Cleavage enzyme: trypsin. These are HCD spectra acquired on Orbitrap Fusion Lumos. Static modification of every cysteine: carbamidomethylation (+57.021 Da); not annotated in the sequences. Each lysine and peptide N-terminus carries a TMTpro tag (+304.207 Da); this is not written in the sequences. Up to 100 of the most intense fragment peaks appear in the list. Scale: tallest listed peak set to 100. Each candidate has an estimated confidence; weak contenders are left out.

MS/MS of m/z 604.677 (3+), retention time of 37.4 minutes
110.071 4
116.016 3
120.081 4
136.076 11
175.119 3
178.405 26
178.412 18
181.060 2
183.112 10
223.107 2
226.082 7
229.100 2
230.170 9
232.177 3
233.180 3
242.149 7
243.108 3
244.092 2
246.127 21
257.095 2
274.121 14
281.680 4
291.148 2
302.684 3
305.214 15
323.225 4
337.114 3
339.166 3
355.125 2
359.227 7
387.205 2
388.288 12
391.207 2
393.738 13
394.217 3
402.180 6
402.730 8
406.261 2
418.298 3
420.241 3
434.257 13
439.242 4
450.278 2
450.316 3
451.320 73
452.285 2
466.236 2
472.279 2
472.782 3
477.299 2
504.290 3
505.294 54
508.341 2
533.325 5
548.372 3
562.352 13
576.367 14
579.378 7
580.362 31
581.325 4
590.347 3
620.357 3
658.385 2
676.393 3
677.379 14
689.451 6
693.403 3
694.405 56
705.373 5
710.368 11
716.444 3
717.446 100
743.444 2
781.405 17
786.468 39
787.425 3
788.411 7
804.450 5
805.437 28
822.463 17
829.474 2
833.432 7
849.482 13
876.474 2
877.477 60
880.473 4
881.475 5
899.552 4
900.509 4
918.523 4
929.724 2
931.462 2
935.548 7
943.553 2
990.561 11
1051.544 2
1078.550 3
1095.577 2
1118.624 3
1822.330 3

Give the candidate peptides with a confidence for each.
EAVICLQNEK
P(correct): 0.99
Competing matches: none

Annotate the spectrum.
226.082  NE-18 internal
242.149  LQ internal
243.108  QN internal
244.092  NE internal
246.127  IC-28 internal
274.121  IC internal
281.680  y2-18(2+)
305.214  tag ion
387.205  ICL internal
402.180  CLQ internal
402.730  y4-18(2+)
406.261  a1
434.257  b1
451.320  y1
477.299  a2
505.294  b2
562.352  y2-18
576.367  a3
580.362  y2
676.393  y3-18
677.379  y3-17
689.451  a4
694.405  y3
717.446  b4
804.450  y4-18
805.437  y4-17
822.463  y4
849.482  a5
877.477  b5
918.523  y5-17
935.548  y5
990.561  b6
1078.550  y6-17
1095.577  y6
1118.624  b7
Probable co-eluting peptide: FEEAVTSYQK (3+, m/z 604.00): y2 579.378, b2 581.325, b3 710.368, b4 781.405, y4 829.474, b5 880.473